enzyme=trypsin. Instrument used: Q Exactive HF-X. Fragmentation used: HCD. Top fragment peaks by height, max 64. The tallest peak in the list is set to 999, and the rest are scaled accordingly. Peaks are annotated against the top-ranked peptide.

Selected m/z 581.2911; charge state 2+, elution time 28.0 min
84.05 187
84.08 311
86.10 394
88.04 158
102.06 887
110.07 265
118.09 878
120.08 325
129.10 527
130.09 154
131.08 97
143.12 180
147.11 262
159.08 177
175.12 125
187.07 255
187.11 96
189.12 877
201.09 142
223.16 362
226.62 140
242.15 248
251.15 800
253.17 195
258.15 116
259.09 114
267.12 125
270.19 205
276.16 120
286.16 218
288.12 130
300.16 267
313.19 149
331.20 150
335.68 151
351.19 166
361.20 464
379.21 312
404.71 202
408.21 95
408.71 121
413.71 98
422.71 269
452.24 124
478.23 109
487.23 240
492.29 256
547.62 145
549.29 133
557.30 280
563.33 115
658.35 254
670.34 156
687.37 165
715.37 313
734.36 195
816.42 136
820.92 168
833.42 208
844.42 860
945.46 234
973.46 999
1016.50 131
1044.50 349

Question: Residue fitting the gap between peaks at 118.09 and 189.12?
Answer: The difference is 71.03, which corresponds to alanine (A), residue mass 71.04.

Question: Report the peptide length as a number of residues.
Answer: Residues: 11.

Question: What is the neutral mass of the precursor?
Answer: In daltons, 1160.568, from (m/z − 1.00728) × 2.

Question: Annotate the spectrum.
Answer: 118.09 = y1 +V; 189.12 = y2 +A; 270.19 = b2 +IR; 557.30 = b5 +TGE; 658.35 = b6 +T; 715.37 = b7 +G; 844.42 = b8 +E; 422.71 = b8²⁺; 973.46 = b9 +E; 487.23 = b9²⁺; 1044.50 = b10 +A; 300.16 = y3-H2O; 253.17 = b2-NH3; 413.71 = b8-H2O²⁺; 478.23 = b9-H2O²⁺; 816.42 = a8; 945.46 = a9; 1016.50 = a10; 288.12 = internal TGE; 84.05 = imm(E-H2O); 86.10 = imm(L/I); 102.06 = imm(E)

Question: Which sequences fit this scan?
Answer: {"IRTGETGEEAV": "confident"}

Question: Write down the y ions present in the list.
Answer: y1 and y2.

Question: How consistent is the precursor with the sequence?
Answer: The m/z should be 581.2909 in theory, so the error is +0.3 ppm.

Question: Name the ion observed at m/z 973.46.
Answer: That peak, m/z 973.46, is b9: the first 9 residues (IRTGETGEE), charge 1+.

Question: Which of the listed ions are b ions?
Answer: b2, b5, b6, b7, b8, b9 and b10.